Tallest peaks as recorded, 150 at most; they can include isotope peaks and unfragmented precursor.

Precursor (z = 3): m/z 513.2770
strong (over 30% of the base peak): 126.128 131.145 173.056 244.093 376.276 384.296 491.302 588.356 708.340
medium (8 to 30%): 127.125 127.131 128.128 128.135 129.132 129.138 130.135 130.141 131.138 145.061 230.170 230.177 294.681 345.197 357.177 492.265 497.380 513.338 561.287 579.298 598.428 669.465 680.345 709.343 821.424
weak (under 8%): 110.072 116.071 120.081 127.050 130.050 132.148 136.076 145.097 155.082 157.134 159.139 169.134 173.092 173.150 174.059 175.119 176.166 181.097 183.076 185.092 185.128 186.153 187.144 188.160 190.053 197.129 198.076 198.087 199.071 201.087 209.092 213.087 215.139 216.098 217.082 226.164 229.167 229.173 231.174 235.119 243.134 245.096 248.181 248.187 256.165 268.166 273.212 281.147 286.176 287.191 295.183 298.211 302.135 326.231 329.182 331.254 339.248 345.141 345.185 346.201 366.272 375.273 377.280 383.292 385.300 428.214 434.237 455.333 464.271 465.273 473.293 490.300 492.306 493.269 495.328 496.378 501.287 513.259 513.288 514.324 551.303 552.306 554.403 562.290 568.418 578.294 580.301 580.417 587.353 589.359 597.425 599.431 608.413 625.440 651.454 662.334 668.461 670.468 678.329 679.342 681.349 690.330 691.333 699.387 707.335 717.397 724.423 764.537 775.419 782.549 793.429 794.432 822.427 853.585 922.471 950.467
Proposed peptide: (tmt)-DFSELEPDK(tmt)
Confidence: 99%
Modifications: a TMT 6/10/11-plex tag on the N-terminus and a TMT 6/10/11-plex tag on K9 | Chemical formula: C63[13C]8H110N12[15N]2O23 | Precursor error: +0.9 ppm | Matched intensity: 62% | Cleavages seen: 8 of 8 | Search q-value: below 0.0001 | Neutral mass: 1536.809 Da
Interpreted peaks: 376.276 -> y1; 491.302 -> y2; 588.356 -> y3; 294.681 -> y3^2+; 717.397 -> y4; 345.197 -> b1; 492.265 -> b2; 579.298 -> b3; 708.340 -> b4; 821.424 -> b5; 950.467 -> b6; 473.293 -> y2-H2O; 699.387 -> y4-H2O; 561.287 -> b3-H2O; 690.330 -> b4-H2O; 464.271 -> a2; 551.303 -> a3; 680.345 -> a4; 793.429 -> a5; 922.471 -> a6; 185.092 -> int(PD-CO); 199.071 -> int(SE-H2O); 213.087 -> int(PD); 215.139 -> int(EL-CO); 217.082 -> int(SE); 243.134 -> int(EL); 120.081 -> immonium F; 230.170 -> intact tag; 126.128 -> reporter; 127.125 -> reporter; 127.131 -> reporter; 128.128 -> reporter; 128.135 -> reporter; 129.132 -> reporter; 129.138 -> reporter; 130.135 -> reporter; 130.141 -> reporter; 131.138 -> reporter; 131.145 -> reporter; 132.148 -> reporter iso1; 231.174 -> intact tag iso1; 295.183 -> y3^2+ iso1; 346.201 -> b1 iso1; 377.280 -> y1 iso1; 465.273 -> a2 iso1; 492.306 -> y2 iso1; 493.269 -> b2 iso1; 552.306 -> a3 iso1; 562.290 -> b3-H2O iso1; 580.301 -> b3 iso1; 589.359 -> y3 iso1; 681.349 -> a4 iso1; 691.333 -> b4-H2O iso1; 709.343 -> b4 iso1; 794.432 -> a5 iso1; 822.427 -> b5 iso1

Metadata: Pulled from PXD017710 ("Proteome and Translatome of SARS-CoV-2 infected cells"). The biological material was derived from Homo sapiens. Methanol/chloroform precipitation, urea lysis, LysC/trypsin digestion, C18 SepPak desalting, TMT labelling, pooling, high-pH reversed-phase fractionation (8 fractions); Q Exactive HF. Experimental condition: run type: fraction series; material: cells; fraction: 2. Enzyme: trypsin. Mass spectrometer Q Exactive HF, fragmentation HCD.